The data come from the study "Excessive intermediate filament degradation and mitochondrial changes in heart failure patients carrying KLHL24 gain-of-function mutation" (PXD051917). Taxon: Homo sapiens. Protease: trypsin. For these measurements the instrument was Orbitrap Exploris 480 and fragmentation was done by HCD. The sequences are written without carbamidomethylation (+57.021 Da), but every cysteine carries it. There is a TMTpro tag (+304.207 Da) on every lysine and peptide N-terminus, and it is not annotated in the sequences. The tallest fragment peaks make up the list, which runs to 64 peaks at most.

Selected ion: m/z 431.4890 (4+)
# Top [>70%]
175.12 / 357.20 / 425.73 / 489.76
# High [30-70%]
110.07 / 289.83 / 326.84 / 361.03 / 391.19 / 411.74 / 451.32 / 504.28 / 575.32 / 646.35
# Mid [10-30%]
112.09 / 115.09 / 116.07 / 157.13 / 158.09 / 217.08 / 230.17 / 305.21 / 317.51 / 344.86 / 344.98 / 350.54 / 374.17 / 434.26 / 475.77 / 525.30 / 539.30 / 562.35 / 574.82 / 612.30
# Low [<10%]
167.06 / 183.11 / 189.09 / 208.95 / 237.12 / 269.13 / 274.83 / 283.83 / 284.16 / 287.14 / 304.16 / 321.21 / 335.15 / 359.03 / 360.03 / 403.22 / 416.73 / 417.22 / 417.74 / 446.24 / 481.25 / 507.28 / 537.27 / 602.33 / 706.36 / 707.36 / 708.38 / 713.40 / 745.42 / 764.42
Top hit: HRDHQVAALSER (confidence 99%)
Modified residues: only the fixed ones
Monoisotopic mass: 1721.9246 Da
Precursor error: +1.3 ppm
Protein: E3 ubiquitin-protein ligase Midline-1 (MID1, O15344)
Measured neutral mass: 1721.927 Da
Residues whose order the peaks leave open: H1-D3
Fragment ions: y1 at 175.12, y2 at 304.16, y3 at 391.19, y4 at 504.28, y5 at 575.32, y6 at 646.35, y7 at 745.42, b3 at 713.40, b3²⁺ at 357.20, b4²⁺ at 425.73, b4³⁺ at 284.16, b5²⁺ at 489.76, b5³⁺ at 326.84, b6²⁺ at 539.30, b7²⁺ at 574.82, y1-NH3 at 158.09, y2-NH3 at 287.14, y3-NH3 at 374.17, b4-H2O²⁺ at 416.73, b4-NH3²⁺ at 417.22, b5-NH3²⁺ at 481.25, internal SE-CO at 189.09, internal SE at 217.08, imm(H) at 110.07, imm(R-NH3) at 112.09, intact tag at 305.21